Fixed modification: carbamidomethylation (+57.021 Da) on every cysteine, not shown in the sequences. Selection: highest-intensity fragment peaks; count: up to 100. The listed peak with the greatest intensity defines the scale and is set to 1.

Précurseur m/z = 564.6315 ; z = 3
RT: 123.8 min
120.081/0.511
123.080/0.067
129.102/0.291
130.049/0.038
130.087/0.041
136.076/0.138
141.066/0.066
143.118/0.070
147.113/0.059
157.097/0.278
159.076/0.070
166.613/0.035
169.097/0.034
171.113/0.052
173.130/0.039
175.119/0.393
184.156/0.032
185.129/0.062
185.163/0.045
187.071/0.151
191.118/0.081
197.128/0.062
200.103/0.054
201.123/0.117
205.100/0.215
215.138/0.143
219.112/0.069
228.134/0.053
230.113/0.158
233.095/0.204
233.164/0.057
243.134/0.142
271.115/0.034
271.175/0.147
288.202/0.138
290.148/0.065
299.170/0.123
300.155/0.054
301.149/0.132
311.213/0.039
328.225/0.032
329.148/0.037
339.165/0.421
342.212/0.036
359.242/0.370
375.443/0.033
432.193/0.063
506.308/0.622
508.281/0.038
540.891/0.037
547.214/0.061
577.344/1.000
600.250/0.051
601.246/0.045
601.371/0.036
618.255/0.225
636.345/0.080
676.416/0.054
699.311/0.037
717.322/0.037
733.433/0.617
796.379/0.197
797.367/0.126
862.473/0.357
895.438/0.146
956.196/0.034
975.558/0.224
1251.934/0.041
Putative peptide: no confident match
Measured neutral mass: 1690.873 Da

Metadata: Sample details: organism: human gut metagenome; material: feces. enzyme=trypsin. Which instrument? Q Exactive HF.